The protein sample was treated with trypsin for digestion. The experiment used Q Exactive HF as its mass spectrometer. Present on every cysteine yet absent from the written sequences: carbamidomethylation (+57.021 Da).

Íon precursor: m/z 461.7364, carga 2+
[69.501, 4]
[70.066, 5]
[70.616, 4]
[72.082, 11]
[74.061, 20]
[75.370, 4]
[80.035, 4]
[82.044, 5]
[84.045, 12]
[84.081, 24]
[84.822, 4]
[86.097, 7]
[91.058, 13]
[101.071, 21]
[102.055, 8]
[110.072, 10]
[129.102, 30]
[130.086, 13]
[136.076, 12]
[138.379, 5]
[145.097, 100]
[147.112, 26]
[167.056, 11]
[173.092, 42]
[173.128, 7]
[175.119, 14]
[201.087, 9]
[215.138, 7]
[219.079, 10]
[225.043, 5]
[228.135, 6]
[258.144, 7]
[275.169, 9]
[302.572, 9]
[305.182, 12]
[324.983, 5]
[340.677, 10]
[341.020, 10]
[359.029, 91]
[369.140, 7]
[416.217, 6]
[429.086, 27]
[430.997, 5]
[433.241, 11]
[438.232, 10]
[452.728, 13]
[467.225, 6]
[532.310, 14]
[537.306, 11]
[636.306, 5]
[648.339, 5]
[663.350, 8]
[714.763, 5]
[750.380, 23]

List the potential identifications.
TASMVQSAK
Conf.: confident

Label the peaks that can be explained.
ion	m/z
immonium V	72.08
a1	74.06
immonium Q-NH3	84.05
immonium K-NH3	84.08
immonium Q	101.07
y1-H2O	129.10
y1-NH3	130.09
a2	145.10
y1	147.11
b2	173.09
SM internal	219.08
VQ internal	228.14
y5-NH3^2	258.14
y3	305.18
y4-NH3	416.22
y4	433.24
parent-H2O^2	452.73
y5	532.31
y6	663.35
y7	750.38

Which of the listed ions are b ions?
b2.

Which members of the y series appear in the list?
y1, y3, y4, y5, y6 and y7.